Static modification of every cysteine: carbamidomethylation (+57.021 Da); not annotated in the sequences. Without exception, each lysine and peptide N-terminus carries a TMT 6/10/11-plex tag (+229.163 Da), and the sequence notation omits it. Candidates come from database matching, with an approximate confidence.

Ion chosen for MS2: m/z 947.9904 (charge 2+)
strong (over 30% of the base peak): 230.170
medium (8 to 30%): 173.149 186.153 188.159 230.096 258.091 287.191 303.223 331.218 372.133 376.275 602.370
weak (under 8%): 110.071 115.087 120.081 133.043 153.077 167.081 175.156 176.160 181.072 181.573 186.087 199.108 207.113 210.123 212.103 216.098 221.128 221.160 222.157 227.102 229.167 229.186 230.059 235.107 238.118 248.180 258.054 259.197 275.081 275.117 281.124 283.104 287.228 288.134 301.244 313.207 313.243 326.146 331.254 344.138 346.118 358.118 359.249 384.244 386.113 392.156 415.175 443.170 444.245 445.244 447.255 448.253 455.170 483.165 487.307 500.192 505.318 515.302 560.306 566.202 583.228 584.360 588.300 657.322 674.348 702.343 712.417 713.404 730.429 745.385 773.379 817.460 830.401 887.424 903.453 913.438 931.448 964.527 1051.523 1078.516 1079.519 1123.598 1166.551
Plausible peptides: {"TPCNAGTFSQPEK": "secure, 99%"}
Modified residues: only the fixed ones | Chemical formula: C76[13C]8H133N19[15N]2O26S | Theoretical neutral mass: 1893.9660 Da | Mass error: +0.1 ppm | Matched intensity: 63% | Bonds covered: 11 of 12 | Source protein: Mitotic checkpoint protein BUB3 (Bub3, Q9WVA3) | Location: 127-139 | Species: Mus musculus | Residues the ladder does not order: P2-C3
Peak identities:
m/z 230.170: tag ion
m/z 303.223: a1
m/z 602.370: y3
m/z 331.218: b1
m/z 376.275: y1
m/z 372.133: int PCN
m/z 702.343: b4
m/z 443.170: int PCNA
m/z 120.081: Imm-F
m/z 505.318: y2
m/z 560.306: a3
m/z 588.300: b3
m/z 674.348: a4
m/z 713.404: y4-NH3
m/z 830.401: b6
m/z 817.460: y5
m/z 745.385: a5
m/z 346.118: int CNA
m/z 133.043: Imm-C(cam)
m/z 773.379: b5
m/z 931.448: b7
m/z 903.453: a7
m/z 487.307: y2-H2O
m/z 500.192: int PCNAG
m/z 730.429: y4
m/z 913.438: b7-H2O
m/z 964.527: y6
m/z 712.417: y4-H2O
m/z 584.360: y3-H2O
m/z 1078.516: b8
m/z 359.249: y1-NH3

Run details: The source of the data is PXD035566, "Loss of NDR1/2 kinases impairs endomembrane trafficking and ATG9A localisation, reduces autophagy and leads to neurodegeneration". The sample originates from Mus musculus. Recorded for this sample: strain: C57BL/6J background; material: hippocampus; time: postnatal day 20; extract: total proteome (phospho-enrichment flow-through), high-pH reversed-phase fraction; tmt mix: 5 control and 5 Ndr1/2 double knockout hippocampi; fraction: high-pH fraction 4. Protease: trypsin. Tandem mass spectra were obtained on Orbitrap Eclipse by means of HCD fragmentation.